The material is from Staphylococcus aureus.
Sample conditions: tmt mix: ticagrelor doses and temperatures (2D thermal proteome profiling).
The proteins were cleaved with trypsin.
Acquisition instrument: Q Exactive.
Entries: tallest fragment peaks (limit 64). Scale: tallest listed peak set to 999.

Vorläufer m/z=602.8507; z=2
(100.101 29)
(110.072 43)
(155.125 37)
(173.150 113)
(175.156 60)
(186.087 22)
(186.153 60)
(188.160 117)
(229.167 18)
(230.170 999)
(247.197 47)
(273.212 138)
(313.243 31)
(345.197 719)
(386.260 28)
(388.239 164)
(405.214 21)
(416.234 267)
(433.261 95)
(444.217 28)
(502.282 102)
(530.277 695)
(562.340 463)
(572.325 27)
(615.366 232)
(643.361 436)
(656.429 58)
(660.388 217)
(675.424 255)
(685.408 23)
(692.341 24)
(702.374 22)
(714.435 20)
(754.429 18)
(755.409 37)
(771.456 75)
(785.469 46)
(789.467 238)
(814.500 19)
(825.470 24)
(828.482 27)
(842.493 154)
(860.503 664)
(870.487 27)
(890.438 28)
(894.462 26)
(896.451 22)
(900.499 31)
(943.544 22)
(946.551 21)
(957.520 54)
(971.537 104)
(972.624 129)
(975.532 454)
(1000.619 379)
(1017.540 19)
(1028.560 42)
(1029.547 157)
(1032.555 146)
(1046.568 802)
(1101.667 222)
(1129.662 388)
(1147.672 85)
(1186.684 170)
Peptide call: (+229.16)-DANLK(+229.16)EG, probability 0.99
Modifications: a TMT 6/10/11-plex tag on the N-terminus and a TMT 6/10/11-plex tag on K5; Molecular formula: C46[13C]8H91N11[15N]2O17; Mass error: +0.3 ppm; Matched intensity: 65%; Backbone bonds with an ion: 6 of 6; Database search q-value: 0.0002; Organism: Staphylococcus aureus; Residues whose order the peaks leave open: none
Labelled peaks:
186.087: internal AN
230.170: cleaved tag
345.197: b1
388.239: a2
416.234: b2
502.282: a3
530.277: b3
562.340: y3
615.366: a4
643.361: b4
656.429: internal ANLK(+229.16)
675.424: y4
714.435: internal NLK(+229.16)E
771.456: y5-H2O
789.467: y5
842.493: y6-H2O
860.503: y6
972.624: a5
1000.619: b5
1101.667: a6
1129.662: b6